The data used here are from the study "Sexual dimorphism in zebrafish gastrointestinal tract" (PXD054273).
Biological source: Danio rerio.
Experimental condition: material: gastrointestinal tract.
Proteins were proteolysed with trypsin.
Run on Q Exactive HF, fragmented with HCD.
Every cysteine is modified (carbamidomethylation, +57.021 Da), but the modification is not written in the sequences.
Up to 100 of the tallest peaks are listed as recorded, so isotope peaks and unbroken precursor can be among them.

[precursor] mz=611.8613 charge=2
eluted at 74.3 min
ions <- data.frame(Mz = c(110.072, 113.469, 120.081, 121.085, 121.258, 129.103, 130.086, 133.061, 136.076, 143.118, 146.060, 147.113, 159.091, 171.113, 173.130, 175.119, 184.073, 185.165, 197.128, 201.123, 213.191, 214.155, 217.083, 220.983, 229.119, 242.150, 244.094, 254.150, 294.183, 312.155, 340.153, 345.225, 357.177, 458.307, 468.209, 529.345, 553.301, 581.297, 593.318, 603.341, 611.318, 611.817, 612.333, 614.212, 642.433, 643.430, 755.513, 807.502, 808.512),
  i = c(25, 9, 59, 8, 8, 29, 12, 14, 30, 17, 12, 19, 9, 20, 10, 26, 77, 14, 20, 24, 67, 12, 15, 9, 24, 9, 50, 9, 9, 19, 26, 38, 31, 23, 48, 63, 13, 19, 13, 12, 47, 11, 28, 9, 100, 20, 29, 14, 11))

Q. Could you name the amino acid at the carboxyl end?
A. R, that is, arginine.

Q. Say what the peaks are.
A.
175.119	y1
345.225	y3
458.307	y4
529.345	y5
642.433	y6
755.513	y7
340.153	b3
468.209	b4
581.297	b5
197.128	a2
312.155	a3
553.301	a5
603.341	prec-NH3^2+
242.150	int. AIG
357.177	int. LDQ

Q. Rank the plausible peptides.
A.
- [Gln->pyro-Glu]-QLDQILAIGLR [99%]

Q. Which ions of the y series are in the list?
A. y1, y3, y4, y5, y6 and y7.

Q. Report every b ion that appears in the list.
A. b3, b4 and b5.

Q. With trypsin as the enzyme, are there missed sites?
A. No missed cleavages.

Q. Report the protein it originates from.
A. Uncharacterized protein si:dkey-250d21.1 (si:dkey-250d21.1, A0A8M1RR96), residues 976 to 986.